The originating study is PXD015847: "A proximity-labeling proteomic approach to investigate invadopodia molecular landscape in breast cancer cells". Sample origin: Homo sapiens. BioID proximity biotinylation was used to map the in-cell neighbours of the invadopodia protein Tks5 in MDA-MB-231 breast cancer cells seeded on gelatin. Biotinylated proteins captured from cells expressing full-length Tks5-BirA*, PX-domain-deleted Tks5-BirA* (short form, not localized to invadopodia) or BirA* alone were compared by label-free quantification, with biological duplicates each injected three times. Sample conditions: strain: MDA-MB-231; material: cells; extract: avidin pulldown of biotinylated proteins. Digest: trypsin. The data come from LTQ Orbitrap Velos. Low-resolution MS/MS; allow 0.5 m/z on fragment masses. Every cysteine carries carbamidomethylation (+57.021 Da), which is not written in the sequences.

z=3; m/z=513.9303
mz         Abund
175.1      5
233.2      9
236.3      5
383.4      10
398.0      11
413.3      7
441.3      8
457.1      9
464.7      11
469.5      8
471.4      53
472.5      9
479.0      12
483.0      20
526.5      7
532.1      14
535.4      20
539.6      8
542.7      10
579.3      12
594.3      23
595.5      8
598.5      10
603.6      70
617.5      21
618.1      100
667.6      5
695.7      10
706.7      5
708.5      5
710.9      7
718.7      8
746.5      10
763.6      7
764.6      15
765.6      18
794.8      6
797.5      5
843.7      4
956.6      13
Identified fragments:
  175.1 y1 +R
  471.4 y4 +PAQ
  236.3 y4^2+
  794.8 y7 +PLL
  398.0 y7^2+
  441.3 y8^2+ +S
  542.7 y10^2+ +SD
  457.1 b5
  746.5 b8 +SDS
  843.7 b9 +P
  956.6 b10 +L
  479.0 b10^2+
  535.4 b11^2+ +L
  413.3 b9-18^2+
  472.5 y4 isotope
Proposed sequence: (ac)-AASQGSDSPLLPAQR, 80%